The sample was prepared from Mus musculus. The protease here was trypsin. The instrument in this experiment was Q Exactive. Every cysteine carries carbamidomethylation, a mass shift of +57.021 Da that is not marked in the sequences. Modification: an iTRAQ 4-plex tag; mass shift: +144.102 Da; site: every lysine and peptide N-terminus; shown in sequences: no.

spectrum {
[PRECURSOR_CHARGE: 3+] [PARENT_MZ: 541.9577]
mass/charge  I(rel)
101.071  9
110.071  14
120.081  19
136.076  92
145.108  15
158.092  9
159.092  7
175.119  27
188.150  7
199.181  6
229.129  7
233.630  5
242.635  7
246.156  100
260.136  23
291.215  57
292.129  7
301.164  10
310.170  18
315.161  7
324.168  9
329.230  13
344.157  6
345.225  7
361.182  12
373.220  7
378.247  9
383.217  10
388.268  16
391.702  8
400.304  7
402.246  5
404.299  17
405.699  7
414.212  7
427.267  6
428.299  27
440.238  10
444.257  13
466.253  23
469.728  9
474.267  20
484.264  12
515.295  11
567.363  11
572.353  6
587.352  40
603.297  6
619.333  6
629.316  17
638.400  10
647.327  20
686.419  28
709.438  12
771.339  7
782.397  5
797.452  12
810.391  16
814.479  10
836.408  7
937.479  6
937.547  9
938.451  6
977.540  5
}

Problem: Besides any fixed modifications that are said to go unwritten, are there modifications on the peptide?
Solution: No, nothing to report.

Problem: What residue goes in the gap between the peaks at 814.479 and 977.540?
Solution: Subtraction gives 163.061, which matches the residue mass of tyrosine (Y) (163.063).

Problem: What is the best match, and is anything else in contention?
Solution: THTYYQVLIDAR - 99%

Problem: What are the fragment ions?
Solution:
m/z 175.12: y1
m/z 361.18: y3
m/z 474.27: y4
m/z 587.35: y5
m/z 686.42: y6
m/z 814.48: y7
m/z 977.54: y8
m/z 246.16: b1
m/z 383.22: b2
m/z 484.26: b3
m/z 242.64: b3^2
m/z 647.33: b4
m/z 324.17: b4^2
m/z 810.39: b5
m/z 405.70: b5^2
m/z 938.45: b6
m/z 469.73: b6^2
m/z 158.09: y1-NH3
m/z 229.13: y2-NH3
m/z 344.16: y3-NH3
m/z 797.45: y7-NH3
m/z 466.25: b3-H2O
m/z 233.63: b3-H2O^2
m/z 629.32: b4-H2O
m/z 315.16: b4-H2O^2
m/z 619.33: a4
m/z 782.40: a5
m/z 292.13: internal YQ
m/z 101.07: immonium Q
m/z 110.07: immonium H
m/z 136.08: immonium Y
m/z 145.11: whole tag

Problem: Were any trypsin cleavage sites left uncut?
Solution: No site was missed.

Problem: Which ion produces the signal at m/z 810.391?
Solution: m/z: 810.391 | Ion: b5 | Description: the first 5 residues (THTYY), charge 1+